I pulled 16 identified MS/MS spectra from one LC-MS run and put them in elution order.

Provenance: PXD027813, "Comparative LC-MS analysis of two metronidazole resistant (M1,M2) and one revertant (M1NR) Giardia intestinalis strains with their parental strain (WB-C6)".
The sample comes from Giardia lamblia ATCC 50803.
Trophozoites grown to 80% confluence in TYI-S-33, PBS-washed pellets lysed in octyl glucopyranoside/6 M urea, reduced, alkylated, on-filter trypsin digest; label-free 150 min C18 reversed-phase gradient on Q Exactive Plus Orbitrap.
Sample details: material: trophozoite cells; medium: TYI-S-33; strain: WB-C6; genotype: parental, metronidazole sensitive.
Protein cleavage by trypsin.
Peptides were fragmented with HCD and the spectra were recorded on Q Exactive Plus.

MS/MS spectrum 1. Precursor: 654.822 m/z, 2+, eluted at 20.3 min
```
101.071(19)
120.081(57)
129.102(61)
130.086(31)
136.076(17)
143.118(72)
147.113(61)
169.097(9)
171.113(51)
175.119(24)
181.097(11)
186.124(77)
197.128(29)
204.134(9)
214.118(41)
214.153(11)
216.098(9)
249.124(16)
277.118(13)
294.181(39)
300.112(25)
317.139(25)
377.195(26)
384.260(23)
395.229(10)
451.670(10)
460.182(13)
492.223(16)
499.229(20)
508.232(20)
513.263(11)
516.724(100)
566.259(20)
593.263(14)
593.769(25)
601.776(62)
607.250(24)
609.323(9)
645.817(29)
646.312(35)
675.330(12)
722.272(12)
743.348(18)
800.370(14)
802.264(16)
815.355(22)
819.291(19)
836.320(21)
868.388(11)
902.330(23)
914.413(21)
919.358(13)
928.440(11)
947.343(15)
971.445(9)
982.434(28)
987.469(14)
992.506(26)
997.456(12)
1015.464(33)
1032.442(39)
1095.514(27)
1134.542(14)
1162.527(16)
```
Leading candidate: C(+57.02)RPVTEGNTFK, probability 99%
Cleavages seen: 7 of 10
Protein: AAA family ATPase (GL50803_0016867, A8BUY7)
Neutral mass: 1307.629 Da
Identified fragments: 147.11 is y1; 129.10 is y1-H2O; 120.08 is imm F; 294.18 is y2; 646.31 is parent-NH3(2+); 1015.46 is b9; 130.09 is y1-NH3; 645.82 is parent-H2O(2+); 992.51 is y9; 300.11 is b2-NH3; 317.14 is b2; 914.41 is b8; 499.23 is b9-H2O(2+); 508.23 is b9(2+); 743.35 is b6; 1162.53 is b10; 987.47 is a9; 1134.54 is a10; 800.37 is b7; 997.46 is b9-H2O; 513.26 is b4; 395.23 is y3

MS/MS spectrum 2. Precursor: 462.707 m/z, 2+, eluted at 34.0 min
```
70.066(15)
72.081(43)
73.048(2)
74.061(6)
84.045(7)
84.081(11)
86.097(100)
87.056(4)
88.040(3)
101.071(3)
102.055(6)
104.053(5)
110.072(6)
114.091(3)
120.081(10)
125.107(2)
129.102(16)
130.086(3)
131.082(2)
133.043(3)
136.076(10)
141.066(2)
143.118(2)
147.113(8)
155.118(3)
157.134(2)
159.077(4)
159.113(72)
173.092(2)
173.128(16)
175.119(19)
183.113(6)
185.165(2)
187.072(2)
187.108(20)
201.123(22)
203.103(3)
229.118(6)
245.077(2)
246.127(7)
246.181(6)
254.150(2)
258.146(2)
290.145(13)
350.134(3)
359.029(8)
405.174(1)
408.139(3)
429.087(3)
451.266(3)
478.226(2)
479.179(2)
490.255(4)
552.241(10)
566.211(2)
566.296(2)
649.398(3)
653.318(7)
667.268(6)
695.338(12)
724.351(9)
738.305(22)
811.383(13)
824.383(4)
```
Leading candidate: SVADFDDR, probability 99%
Cleavages seen: 6 of 7
Neutral mass: 923.399 Da
Identified fragments: 159.11 is a2; 72.08 is imm V; 738.31 is y6; 187.11 is b2; 175.12 is y1; 290.15 is y2; 120.08 is imm F; 552.24 is y4; 667.27 is y5; 88.04 is imm D; 258.15 is b3; 405.17 is y3

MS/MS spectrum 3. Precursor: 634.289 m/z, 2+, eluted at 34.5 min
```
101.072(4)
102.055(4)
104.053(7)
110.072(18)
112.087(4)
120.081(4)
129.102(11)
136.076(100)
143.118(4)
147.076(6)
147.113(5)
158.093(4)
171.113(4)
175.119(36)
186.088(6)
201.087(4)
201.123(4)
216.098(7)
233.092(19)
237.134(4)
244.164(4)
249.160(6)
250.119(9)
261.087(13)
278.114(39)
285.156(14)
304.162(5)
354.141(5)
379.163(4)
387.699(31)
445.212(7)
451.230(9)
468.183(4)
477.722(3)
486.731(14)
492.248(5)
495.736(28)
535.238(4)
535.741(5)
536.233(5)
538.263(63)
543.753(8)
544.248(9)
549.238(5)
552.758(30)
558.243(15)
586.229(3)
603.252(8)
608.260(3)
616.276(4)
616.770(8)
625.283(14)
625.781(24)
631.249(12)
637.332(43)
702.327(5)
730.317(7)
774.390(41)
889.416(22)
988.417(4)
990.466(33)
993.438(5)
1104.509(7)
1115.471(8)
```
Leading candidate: YNTDHVSFER, probability 99%
Cleavages seen: 9 of 9
Protein: Glucokinase (GL50803_008826, E2RU42)
Neutral mass: 1266.563 Da
Identified fragments: 136.08 is imm Y; 538.26 is y4; 637.33 is y5; 774.39 is y6; 278.11 is b2; 175.12 is y1; 990.47 is y8; 387.70 is y6(2+); 552.76 is y9(2+); 495.74 is y8(2+); 625.78 is parent-NH3(2+); 889.42 is y7; 110.07 is imm H; 486.73 is y8-H2O(2+); 625.28 is parent-H2O(2+); 261.09 is b2-NH3; 631.25 is b5; 544.25 is y9-NH3(2+); 451.23 is y3; 250.12 is a2; 603.25 is a5; 543.75 is y9-H2O(2+); 216.10 is int NT; 730.32 is b6; 445.21 is y7(2+); 1104.51 is y9; 304.16 is y2; 354.14 is int TDH; 120.08 is imm F; 158.09 is y1-NH3; 379.16 is b3; 237.13 is int HV; 102.06 is imm E; 468.18 is int NTDH; 112.09 is imm R-NH3

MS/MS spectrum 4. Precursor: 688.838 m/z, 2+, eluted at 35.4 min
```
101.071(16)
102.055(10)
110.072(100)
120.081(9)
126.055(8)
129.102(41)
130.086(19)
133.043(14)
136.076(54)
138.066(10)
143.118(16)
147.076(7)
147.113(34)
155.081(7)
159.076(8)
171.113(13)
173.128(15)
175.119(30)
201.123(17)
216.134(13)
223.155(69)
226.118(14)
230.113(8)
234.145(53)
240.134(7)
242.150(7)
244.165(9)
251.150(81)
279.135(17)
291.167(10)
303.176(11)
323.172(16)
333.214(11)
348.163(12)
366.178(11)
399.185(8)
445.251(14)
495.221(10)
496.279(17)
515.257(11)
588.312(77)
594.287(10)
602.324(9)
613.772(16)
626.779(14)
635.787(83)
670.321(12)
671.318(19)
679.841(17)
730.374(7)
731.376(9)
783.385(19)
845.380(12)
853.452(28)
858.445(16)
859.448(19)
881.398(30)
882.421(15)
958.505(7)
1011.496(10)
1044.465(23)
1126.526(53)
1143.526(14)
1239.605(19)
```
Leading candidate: HLDEVTGEYVSK, probability 99%
Cleavages seen: 9 of 11
Protein: Lysine--tRNA ligase (GL50803_0016766, A8BEL5)
Neutral mass: 1375.661 Da
Identified fragments: 110.07 is imm H; 251.15 is b2; 223.16 is a2; 136.08 is imm Y; 234.15 is y2; 1126.53 is y10; 129.10 is y1-H2O; 147.11 is y1; 881.40 is b8; 1044.47 is b9; 1239.61 is y11; 130.09 is y1-NH3; 783.39 is y7; 496.28 is y4; 201.12 is int VT; 679.84 is parent-H2O(2+); 173.13 is int VT-CO; 1143.53 is b10; 216.13 is y2-H2O; 348.16 is b3-H2O; 333.21 is y3; 366.18 is b3; 102.06 is imm E; 594.29 is b5; 495.22 is b4; 1011.50 is y9; 159.08 is int TG

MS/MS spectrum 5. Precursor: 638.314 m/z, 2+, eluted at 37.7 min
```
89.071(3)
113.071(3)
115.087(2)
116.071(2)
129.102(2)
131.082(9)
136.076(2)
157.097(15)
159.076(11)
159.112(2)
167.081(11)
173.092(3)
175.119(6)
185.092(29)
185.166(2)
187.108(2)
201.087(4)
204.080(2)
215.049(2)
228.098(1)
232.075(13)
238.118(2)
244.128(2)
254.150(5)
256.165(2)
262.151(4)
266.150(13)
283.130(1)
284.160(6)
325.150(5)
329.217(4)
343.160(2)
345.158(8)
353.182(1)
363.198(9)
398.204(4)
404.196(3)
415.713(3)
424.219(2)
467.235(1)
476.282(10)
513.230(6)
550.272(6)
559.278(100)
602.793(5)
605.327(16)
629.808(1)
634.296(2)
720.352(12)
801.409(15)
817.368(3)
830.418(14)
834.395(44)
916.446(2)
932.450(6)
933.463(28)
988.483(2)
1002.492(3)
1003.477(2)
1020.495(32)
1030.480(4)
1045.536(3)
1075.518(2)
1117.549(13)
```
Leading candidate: ASPSVNDELTSR, probability 99%
Cleavages seen: 11 of 11
Protein: Uncharacterized protein (GL50803_0021943, A8BFG3)
Neutral mass: 1274.613 Da
Identified fragments: 559.28 is y10(2+); 834.40 is y7; 1020.50 is y9; 185.09 is int SP; 933.46 is y8; 605.33 is y5; 157.10 is int SP-CO; 266.15 is int PSV-H2O; 1117.55 is y10; 720.35 is y6; 167.08 is int SP-H2O; 159.08 is b2; 476.28 is y4; 131.08 is a2; 363.20 is y3; 550.27 is y10-H2O(2+); 284.16 is int PSV; 513.23 is int PSVND; 175.12 is y1; 325.15 is b4-H2O; 602.79 is y11(2+); 262.15 is y2; 398.20 is int PSVN; 1002.49 is y9-H2O; 817.37 is y7-NH3; 238.12 is b3-H2O; 159.11 is int SV-CO; 1003.48 is y9-NH3; 343.16 is b4; 424.22 is b5-H2O; 187.11 is int SV; 467.24 is y8(2+)

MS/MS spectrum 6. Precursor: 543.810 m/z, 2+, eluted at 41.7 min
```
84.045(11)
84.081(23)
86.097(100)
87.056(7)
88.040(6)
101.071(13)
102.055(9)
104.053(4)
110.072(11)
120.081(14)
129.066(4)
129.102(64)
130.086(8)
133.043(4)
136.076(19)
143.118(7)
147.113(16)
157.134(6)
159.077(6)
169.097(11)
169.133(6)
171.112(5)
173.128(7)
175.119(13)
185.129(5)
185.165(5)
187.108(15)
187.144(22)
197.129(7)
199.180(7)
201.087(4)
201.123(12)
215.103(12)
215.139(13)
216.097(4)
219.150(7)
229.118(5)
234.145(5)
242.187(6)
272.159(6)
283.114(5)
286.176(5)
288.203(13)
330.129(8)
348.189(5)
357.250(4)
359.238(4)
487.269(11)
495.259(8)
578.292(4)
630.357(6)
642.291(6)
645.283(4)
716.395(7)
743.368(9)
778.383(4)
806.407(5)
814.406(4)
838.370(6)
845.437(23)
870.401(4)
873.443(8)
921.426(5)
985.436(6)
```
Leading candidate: LKEELDALR, probability 99%
Cleavages seen: 6 of 8
Neutral mass: 1085.605 Da
Identified fragments: 86.10 is imm L/I; 84.08 is imm K-NH3; 845.44 is y7; 175.12 is y1; 288.20 is y2; 84.05 is imm E-H2O; 487.27 is y8(2+); 102.06 is imm E; 716.40 is y6; 88.04 is imm D; 242.19 is b2; 359.24 is y3
Probably mixed in: VDDLM(+15.99)FNSK, 2+, precursor 542.75. Ions: 147.11 is y1; 215.10 is b2; 234.15 is y2; 330.13 is b3; 348.19 is y3; 495.26 is y4; 642.29 is y5; 870.40 is y7; 985.44 is y8

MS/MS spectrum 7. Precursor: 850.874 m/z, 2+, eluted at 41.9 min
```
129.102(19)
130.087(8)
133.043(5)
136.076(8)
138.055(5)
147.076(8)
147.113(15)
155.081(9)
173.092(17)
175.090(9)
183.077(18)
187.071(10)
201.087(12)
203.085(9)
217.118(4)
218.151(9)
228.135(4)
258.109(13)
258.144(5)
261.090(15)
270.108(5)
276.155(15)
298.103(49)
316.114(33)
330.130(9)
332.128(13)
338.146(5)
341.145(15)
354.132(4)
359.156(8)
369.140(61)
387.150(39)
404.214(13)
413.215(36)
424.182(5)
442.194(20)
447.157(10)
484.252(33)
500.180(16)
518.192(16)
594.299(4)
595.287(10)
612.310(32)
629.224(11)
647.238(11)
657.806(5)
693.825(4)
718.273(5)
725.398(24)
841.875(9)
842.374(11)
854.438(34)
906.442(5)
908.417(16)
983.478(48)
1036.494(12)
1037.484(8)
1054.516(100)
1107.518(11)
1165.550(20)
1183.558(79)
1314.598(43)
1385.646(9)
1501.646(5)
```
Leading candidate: EADAMEAEEIQAHEK, probability 99%
Cleavages seen: 13 of 14
Protein: UvrB/uvrC motif-containing protein (GL50803_007444, A8BYZ0)
Neutral mass: 1699.733 Da
Identified fragments: 1054.52 is y9; 1183.56 is y10; 369.14 is b4-H2O; 298.10 is b3-H2O; 983.48 is y8; 1314.60 is y11; 387.15 is b4; 413.22 is y3; 854.44 is y7; 484.25 is y4; 316.11 is b3; 612.31 is y5; 725.40 is y6; 1165.55 is y10-H2O; 129.10 is y1-H2O; 183.08 is b2-H2O; 173.09 is a2; 518.19 is b5; 500.18 is b5-H2O; 261.09 is int ME; 147.11 is y1; 276.16 is y2; 332.13 is int AME; 258.11 is int ADA; 201.09 is b2; 647.24 is b6; 629.22 is b6-H2O; 842.37 is parent-H2O(2+) M+1; 595.29 is y5-NH3; 447.16 is int DAME; 187.07 is int AD; 175.09 is int AM-CO; 841.88 is parent-H2O(2+); 203.09 is int AM; 330.13 is int EAE; 1385.65 is y12; 1037.48 is y9-NH3; 359.16 is a4; 130.09 is y1-NH3; 657.81 is y11(2+); 258.14 is y2-H2O; 338.15 is int AHE; 718.27 is b7; 594.30 is y5-H2O

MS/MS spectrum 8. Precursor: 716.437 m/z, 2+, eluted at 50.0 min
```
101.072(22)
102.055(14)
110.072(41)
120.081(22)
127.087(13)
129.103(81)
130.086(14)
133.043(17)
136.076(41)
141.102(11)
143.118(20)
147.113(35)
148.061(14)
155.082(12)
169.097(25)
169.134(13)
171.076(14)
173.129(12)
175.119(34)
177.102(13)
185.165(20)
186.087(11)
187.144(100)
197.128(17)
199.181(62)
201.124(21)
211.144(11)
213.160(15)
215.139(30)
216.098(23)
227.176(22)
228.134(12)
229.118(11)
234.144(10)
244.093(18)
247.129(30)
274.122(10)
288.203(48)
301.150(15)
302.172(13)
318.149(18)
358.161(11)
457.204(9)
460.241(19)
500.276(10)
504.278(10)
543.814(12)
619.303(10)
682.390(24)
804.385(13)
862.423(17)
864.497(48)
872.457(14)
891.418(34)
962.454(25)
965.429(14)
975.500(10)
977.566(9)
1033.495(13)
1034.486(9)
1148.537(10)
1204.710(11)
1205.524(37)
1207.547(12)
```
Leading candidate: VKGGIIPAPNALGPK, probability 90%
Cleavages seen: 4 of 14
Protein: Ribosomal protein L12 (GL50803_0014938, A8B8F8)
Neutral mass: 1430.859 Da
Identified fragments: 129.10 is y1-H2O; 864.50 is y9; 147.11 is y1; 130.09 is y1-NH3; 1204.71 is y13; 211.14 is b2-NH3; 977.57 is y10

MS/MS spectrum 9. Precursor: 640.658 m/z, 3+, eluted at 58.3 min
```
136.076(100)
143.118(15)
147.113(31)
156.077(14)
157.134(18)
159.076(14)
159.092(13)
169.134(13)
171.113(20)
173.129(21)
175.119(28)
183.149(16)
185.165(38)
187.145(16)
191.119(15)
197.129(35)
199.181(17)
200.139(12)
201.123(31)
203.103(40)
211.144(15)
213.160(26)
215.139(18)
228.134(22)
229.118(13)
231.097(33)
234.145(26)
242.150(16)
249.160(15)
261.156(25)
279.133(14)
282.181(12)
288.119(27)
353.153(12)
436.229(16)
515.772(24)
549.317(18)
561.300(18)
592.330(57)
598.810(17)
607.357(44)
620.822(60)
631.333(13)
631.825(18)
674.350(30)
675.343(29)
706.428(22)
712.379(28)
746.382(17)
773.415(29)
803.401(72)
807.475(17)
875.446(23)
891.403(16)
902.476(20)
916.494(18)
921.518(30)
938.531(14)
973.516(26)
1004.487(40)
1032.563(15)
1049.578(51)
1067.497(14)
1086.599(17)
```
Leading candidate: LGGHAIYYELGANSNVGGK, probability 99%
Cleavages seen: 13 of 18
Protein: ornithine carbamoyltransferase (GL50803_0010311, E2RTT6)
Neutral mass: 1918.952 Da
Identified fragments: 136.08 is imm Y; 803.40 is y9; 1004.49 is b9; 147.11 is y1; 675.34 is y7; 712.38 is b7; 261.16 is y3; 875.45 is b8; 228.13 is b3; 171.11 is b2; 549.32 is b6; 561.30 is y6; 916.49 is y10; 746.38 is y8; 436.23 is b5; 242.15 is int LGA; 143.12 is a2; 200.14 is a3

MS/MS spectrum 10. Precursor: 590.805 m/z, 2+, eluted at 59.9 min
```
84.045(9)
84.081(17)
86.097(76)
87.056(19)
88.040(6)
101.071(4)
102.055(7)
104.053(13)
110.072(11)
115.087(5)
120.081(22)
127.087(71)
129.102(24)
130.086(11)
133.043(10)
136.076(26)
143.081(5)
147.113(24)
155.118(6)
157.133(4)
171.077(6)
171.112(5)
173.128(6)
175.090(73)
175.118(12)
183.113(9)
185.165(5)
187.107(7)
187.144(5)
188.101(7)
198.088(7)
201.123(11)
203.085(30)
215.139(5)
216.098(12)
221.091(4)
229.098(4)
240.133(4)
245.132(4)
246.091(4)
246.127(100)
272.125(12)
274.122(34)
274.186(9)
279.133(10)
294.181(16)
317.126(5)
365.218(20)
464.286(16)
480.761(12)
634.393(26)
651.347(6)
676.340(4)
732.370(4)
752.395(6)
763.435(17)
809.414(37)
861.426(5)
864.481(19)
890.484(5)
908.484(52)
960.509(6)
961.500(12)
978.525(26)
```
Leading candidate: AMNTEGIVAFK, probability 99%
Cleavages seen: 8 of 10
Protein: Eukaryotic translation initiation factor 5A (GL50803_0014614, A8BZ89)
Neutral mass: 1179.595 Da
Identified fragments: 86.10 is imm L/I; 175.09 is a2; 203.09 is b2; 634.39 is y6; 978.53 is y9; 147.11 is y1; 129.10 is y1-H2O; 120.08 is imm F; 365.22 is y3; 87.06 is imm N; 864.48 is y8; 763.44 is y7; 84.08 is imm K-NH3; 464.29 is y4; 294.18 is y2; 104.05 is imm M; 480.76 is y9-H2O(2+); 216.10 is int NT; 961.50 is y9-NH3; 130.09 is y1-NH3; 84.05 is imm E-H2O; 198.09 is int NT-H2O; 102.06 is imm E; 188.10 is int NT-CO; 960.51 is y9-H2O; 317.13 is b3; 171.11 is int GI; 246.09 is int MN

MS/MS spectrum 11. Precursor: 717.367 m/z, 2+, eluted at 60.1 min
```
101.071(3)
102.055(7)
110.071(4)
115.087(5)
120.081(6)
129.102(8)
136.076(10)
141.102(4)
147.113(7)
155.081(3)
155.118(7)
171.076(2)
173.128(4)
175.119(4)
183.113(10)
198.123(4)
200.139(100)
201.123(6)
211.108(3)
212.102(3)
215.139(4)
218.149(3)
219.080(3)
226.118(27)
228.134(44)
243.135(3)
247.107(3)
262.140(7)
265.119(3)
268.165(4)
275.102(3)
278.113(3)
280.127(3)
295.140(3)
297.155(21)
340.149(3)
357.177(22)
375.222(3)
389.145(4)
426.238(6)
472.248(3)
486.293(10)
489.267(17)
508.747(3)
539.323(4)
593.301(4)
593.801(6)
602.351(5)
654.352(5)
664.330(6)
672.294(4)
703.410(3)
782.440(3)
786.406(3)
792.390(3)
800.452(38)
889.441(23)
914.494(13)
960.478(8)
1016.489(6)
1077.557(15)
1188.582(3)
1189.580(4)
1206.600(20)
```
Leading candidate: NIEYNPTINIDK, probability 99%
Cleavages seen: 9 of 11
Protein: Ribosomal protein L27a (GL50803_0016310, A8BZ78)
Neutral mass: 1432.719 Da
Identified fragments: 200.14 is a2; 228.13 is b2; 800.45 is y7; 357.18 is b3; 1206.60 is y10; 489.27 is y4; 1077.56 is y9; 914.49 is y8; 136.08 is imm Y; 129.10 is y1-H2O; 147.11 is y1; 102.06 is imm E; 262.14 is y2; 426.24 is int NPTI; 602.35 is y5; 215.14 is int TI; 1189.58 is y10-NH3; 539.32 is int PTINI; 340.15 is b3-NH3; 1188.58 is y10-H2O; 243.14 is int IE; 278.11 is int YN; 211.11 is b2-NH3; 375.22 is y3; 782.44 is y7-H2O; 212.10 is int NP

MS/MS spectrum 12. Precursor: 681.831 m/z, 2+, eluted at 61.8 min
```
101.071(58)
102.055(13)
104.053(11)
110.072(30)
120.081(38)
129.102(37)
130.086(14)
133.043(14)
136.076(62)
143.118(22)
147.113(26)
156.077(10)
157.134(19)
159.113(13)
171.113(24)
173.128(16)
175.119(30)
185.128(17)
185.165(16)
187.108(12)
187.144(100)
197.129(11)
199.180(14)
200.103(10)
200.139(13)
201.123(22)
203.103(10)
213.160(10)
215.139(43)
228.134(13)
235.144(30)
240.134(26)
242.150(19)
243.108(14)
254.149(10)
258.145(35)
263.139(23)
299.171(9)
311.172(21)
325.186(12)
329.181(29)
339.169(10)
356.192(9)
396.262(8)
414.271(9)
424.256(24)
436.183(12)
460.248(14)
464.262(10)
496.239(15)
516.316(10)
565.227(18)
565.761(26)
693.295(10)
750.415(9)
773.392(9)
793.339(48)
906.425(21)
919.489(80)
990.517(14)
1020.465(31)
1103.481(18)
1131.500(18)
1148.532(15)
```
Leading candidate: TLQNLIDEC(+57.02)EK, probability 99%
Cleavages seen: 7 of 10
Protein: Kinase, NEK (GL50803_0015411, A8BH24)
Neutral mass: 1361.647 Da
Identified fragments: 187.14 is a2; 101.07 is imm Q; 793.34 is y6; 215.14 is b2; 129.10 is y1-H2O; 258.15 is y2-H2O; 1020.47 is y8; 565.76 is y9-H2O(2+); 147.11 is y1; 906.43 is y7; 1131.50 is y9-NH3; 565.23 is y4; 1148.53 is y9; 133.04 is imm C(cam); 130.09 is y1-NH3; 102.06 is imm E; 436.18 is y3; 325.19 is b3-H2O; 197.13 is b2-H2O; 356.19 is int LQN

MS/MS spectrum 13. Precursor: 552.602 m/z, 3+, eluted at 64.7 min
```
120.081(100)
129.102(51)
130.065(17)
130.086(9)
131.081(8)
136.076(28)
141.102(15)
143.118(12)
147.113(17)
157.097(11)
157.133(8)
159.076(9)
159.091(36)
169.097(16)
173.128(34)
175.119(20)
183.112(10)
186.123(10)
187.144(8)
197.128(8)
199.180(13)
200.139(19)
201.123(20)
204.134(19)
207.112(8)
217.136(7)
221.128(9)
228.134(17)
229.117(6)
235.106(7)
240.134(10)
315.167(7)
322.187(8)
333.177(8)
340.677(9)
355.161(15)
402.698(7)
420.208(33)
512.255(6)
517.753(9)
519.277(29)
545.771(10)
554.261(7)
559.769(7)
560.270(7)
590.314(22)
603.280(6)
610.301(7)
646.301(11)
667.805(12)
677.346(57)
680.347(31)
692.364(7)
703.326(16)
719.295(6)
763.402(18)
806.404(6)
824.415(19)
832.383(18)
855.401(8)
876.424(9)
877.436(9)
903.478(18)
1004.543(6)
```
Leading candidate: IKDSDSWFSAVSEGK, probability 99%
Cleavages seen: 9 of 14
Protein: Ankyrin repeat protein 1 (GL50803_0016532, A0A644FAC6)
Neutral mass: 1654.784 Da
Identified fragments: 120.08 is imm F; 677.35 is y7; 129.10 is y1-H2O; 159.09 is imm W; 420.21 is y4; 519.28 is y5; 590.31 is y6; 824.42 is y8; 204.13 is y2; 832.38 is b7; 147.11 is y1; 646.30 is b6; 186.12 is y2-H2O; 130.09 is y1-NH3; 333.18 is y3; 315.17 is y3-H2O; 806.40 is y8-H2O

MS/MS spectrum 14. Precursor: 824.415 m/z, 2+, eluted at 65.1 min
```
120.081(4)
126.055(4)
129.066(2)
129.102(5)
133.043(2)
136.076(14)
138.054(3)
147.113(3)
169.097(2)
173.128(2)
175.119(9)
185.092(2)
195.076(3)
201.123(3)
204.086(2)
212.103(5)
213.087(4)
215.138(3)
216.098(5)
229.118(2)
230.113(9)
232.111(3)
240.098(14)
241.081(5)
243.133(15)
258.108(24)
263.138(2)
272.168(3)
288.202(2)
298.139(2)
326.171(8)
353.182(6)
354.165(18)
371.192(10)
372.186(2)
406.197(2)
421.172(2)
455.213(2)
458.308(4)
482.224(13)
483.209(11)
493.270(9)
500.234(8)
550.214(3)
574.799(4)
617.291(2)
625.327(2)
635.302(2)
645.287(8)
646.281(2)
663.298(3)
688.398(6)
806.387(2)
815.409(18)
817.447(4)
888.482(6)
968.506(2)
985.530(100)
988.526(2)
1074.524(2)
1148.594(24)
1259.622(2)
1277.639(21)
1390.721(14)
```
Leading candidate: QEIEYPAETEAVIR, probability 99%
Cleavages seen: 10 of 13
Protein: Uncharacterized protein (GL50803_0029796, A0A644F6S5)
Neutral mass: 1646.815 Da
Identified fragments: 985.53 is y9; 258.11 is b2; 1148.59 is y10; 1277.64 is y11; 815.41 is parent-H2O(2+); 354.17 is b3-NH3; 243.13 is int EI; 1390.72 is y12; 240.10 is b2-H2O; 136.08 is imm Y; 482.22 is b4-H2O; 483.21 is b4-NH3; 371.19 is b3; 230.11 is a2; 493.27 is y9(2+); 175.12 is y1; 500.23 is b4; 645.29 is b5-H2O; 888.48 is y8; 688.40 is y6; 353.18 is b3-H2O; 241.08 is b2-NH3; 458.31 is y4; 817.45 is y7; 574.80 is y10(2+); 215.14 is int EI-CO; 663.30 is b5; 288.20 is y2; 635.30 is a5; 406.20 is int IEY; 169.10 is int PA; 1259.62 is y11-H2O; 968.51 is y9-NH3; 298.14 is int PAE

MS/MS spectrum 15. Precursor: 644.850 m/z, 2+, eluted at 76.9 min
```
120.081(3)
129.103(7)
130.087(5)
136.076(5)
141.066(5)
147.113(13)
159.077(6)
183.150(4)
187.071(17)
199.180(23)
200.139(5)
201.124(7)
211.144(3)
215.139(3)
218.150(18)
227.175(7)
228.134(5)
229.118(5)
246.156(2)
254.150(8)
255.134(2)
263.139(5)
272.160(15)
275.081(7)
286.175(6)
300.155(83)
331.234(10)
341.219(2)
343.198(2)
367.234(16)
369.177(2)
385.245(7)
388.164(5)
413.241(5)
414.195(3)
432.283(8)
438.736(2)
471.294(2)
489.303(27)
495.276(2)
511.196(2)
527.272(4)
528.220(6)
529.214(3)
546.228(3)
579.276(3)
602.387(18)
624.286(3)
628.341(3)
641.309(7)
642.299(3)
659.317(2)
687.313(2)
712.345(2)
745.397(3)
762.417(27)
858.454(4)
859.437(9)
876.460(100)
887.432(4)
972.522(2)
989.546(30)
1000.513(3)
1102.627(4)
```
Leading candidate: ADLINC(+57.02)LGTIAK, probability 99%
Cleavages seen: 10 of 11
Protein: Heat shock protein 90 (GL50803_0098054, A0A644F9H9)
Neutral mass: 1287.685 Da
Identified fragments: 876.46 is y8; 300.16 is b3; 989.55 is y9; 489.30 is y5; 762.42 is y7; 199.18 is int LI-CO; 218.15 is y2; 602.39 is y6; 187.07 is b2; 272.16 is a3; 147.11 is y1; 331.23 is y3; 859.44 is y8-NH3; 432.28 is y4; 129.10 is y1-H2O; 385.25 is a4; 275.08 is int NC(+57.02); 201.12 is y2-NH3; 227.18 is int LI; 159.08 is a2; 286.18 is int TIA; 388.16 is int INC(+57.02); 130.09 is y1-NH3; 413.24 is b4; 229.12 is int DL; 228.13 is int IN; 200.14 is y2-H2O; 858.45 is y8-H2O; 1102.63 is y10; 745.40 is y7-NH3; 215.14 is int TI; 495.28 is y9(2+); 343.20 is int GTIA; 972.52 is y9-NH3; 659.32 is a6; 438.74 is y8(2+); 341.22 is int LIN; 471.29 is y5-H2O; 687.31 is b6

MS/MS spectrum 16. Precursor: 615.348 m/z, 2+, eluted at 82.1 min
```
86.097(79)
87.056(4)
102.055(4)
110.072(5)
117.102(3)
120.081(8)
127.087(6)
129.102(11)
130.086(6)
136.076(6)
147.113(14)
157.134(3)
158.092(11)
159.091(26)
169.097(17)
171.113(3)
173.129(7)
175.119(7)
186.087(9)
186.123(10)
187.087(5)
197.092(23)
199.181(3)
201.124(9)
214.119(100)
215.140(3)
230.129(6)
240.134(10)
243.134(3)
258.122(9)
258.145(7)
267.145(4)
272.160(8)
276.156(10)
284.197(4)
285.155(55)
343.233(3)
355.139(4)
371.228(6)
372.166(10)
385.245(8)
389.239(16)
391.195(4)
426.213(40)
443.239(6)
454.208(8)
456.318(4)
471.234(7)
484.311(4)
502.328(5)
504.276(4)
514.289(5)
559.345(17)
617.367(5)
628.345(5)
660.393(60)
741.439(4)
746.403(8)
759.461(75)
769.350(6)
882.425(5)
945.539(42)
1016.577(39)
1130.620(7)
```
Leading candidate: VNAWVTGLLEK, probability 99%
Cleavages seen: 10 of 10
Protein: Translationally controlled tumor protein-like protein (GL50803_006242, A8BBN6)
Neutral mass: 1228.681 Da
Identified fragments: 214.12 is b2; 86.10 is imm L/I; 759.46 is y7; 660.39 is y6; 285.16 is b3; 945.54 is y8; 1016.58 is y9; 159.09 is imm W; 197.09 is b2-NH3; 559.35 is y5; 389.24 is y3; 147.11 is y1; 129.10 is y1-H2O; 158.09 is int NA-CO; 372.17 is int NAW; 276.16 is y2; 186.12 is a2; 186.09 is int NA; 201.12 is int VT; 258.12 is int AW; 454.21 is b4-NH3; 272.16 is int TGL; 385.25 is int TGLL; 471.23 is b4; 1130.62 is y10; 173.13 is int VT-CO; 258.15 is y2-H2O; 371.23 is y3-H2O; 443.24 is a4; 130.09 is y1-NH3; 230.13 is int AW-CO; 502.33 is y4; 102.06 is imm E; 484.31 is y4-H2O; 267.15 is b3-H2O; 284.20 is int GLL; 87.06 is imm N; 171.11 is int GL; 243.13 is int LE; 215.14 is int LE-CO